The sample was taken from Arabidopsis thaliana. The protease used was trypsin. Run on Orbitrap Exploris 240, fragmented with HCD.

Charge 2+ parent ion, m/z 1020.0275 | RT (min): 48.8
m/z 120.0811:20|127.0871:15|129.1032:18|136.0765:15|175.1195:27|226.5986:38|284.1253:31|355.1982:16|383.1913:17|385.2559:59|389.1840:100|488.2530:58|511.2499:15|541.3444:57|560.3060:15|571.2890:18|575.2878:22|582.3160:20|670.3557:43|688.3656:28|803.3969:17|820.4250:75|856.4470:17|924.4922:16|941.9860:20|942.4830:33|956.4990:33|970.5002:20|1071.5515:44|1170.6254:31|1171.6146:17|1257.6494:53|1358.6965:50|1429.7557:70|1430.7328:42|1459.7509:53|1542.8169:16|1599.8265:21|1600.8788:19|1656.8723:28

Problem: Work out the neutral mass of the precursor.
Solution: 2038.040 Da; that is (m/z − 1.00728) times 2.

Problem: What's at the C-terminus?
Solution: R, that is, arginine.

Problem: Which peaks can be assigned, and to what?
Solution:
mz,ion
129.1032,a2
175.1195,y1
284.1253,int GPE
355.1982,a4
383.1913,b4
385.2559,y3
541.3444,y5
820.4250,y17-NH3²⁺
856.4470,y8
941.9860,y19²⁺
942.4830,y19²⁺ M+1
970.5002,y9
1071.5515,y10
1170.6254,y11
1257.6494,y12
1358.6965,y13
1429.7557,y14
1542.8169,y15
1599.8265,y16
1656.8723,y17

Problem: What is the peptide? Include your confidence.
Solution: VGPEGGLATSVTNEADGVPLR (very strong)

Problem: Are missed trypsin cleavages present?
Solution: No, none.

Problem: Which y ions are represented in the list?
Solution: y1, y3, y5, y8, y9, y10, y11, y12, y13, y14, y15, y16, y17 and y19.

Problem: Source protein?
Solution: Protein STRICTOSIDINE SYNTHASE-LIKE 3 (SSL3, Q8VWF6), residues 156 to 176 (shared; other genes: 2).